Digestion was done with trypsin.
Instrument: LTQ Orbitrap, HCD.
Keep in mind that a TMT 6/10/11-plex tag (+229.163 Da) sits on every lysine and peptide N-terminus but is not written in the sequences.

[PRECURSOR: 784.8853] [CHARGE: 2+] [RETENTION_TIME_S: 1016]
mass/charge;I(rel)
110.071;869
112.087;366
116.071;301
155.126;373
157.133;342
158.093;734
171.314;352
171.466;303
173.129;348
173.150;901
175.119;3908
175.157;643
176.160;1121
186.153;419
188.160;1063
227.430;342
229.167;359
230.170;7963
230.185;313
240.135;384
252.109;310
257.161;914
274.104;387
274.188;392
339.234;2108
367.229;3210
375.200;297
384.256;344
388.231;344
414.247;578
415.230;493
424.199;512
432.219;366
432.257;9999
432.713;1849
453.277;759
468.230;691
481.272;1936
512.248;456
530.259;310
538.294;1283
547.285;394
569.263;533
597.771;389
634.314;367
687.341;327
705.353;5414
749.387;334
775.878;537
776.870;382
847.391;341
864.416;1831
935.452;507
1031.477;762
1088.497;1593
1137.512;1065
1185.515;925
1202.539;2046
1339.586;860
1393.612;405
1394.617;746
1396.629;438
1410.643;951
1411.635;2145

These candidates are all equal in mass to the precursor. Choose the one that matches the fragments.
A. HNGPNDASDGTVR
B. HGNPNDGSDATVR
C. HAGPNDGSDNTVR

Selected: A, HNGPNDASDGTVR.

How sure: 99%
Ion assignments:
y4: 432.257
intact tag: 230.170
y7: 705.353
y1: 175.119
b1: 367.229
a1: 339.234
y12: 1202.539
b2: 481.272
b6 2+: 432.713
b6: 864.416
y11: 1088.497
b3: 538.294
b9: 1137.512
y12-NH3: 1185.515
y2-NH3: 257.161
Imm-H: 110.071
y10: 1031.477
a2: 453.277
y1-NH3: 158.093
b7 2+: 468.230
y4-H2O: 414.247
p-H2O 2+: 775.878
b9 2+: 569.263
b6-NH3 2+: 424.199
b7: 935.452
y4-NH3: 415.230
y5: 547.285
y2: 274.188
b10 2+: 597.771
DAS internal: 274.104
y6: 634.314
Imm-R-NH3: 112.087
b6-NH3: 847.391
b5: 749.387
y7-H2O: 687.341
y5-NH3: 530.259